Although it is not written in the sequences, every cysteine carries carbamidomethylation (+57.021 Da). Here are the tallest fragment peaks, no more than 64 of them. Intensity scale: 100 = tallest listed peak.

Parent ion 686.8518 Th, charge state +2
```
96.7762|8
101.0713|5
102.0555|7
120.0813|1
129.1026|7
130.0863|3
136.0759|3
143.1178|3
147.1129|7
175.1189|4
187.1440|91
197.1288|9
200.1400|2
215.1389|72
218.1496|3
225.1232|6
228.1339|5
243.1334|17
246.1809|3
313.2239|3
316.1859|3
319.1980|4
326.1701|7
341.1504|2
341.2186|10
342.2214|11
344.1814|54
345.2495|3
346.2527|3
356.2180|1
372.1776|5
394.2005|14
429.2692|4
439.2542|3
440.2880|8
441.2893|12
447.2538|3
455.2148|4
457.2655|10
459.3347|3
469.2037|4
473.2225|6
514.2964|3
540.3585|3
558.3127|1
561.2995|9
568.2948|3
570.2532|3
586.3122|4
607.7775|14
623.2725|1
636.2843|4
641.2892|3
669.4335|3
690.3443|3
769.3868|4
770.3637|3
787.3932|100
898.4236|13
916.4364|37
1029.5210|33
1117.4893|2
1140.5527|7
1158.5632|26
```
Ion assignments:
mz,ion
147.1129,y1 +K
218.1496,y2 +A
319.1980,y3 +T
447.2538,y4 +Q
561.2995,y5 +N
690.3443,y6 +E
787.3932,y7 +P
394.2005,y7 2+
916.4364,y8 +E
1029.5210,y9 +I
1158.5632,y10 +E
215.1389,b2 +TL
344.1814,b3 +E
457.2655,b4 +I
586.3122,b5 +E
129.1026,y1-H2O
130.0863,y1-NH3
200.1400,y2-H2O
769.3868,y7-H2O
770.3637,y7-NH3
898.4236,y8-H2O
1140.5527,y10-H2O
197.1288,b2-H2O
326.1701,b3-H2O
439.2542,b4-H2O
568.2948,b5-H2O
187.1440,a2
316.1859,a3
429.2692,a4
558.3127,a5
225.1232,internal LE-H2O
243.1334,internal LE
356.2180,internal LEI
372.1776,internal EIE
469.2037,internal PENQ
570.2532,internal PENQT
641.2892,internal PENQTA
101.0713,imm(Q)
102.0555,imm(E)
First choice: TLEIEPENQTAK (prob. 99%)
Calculated mass: 1371.6882 Da; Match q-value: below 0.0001

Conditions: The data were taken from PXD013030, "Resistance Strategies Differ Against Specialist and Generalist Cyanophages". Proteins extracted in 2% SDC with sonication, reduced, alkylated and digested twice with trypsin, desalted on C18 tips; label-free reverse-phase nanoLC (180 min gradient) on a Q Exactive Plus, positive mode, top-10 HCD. Sample conditions: organism: Synechococcus; treatment: cyanophage infection. The proteins underwent trypsin digestion. Fragmentation method: HCD.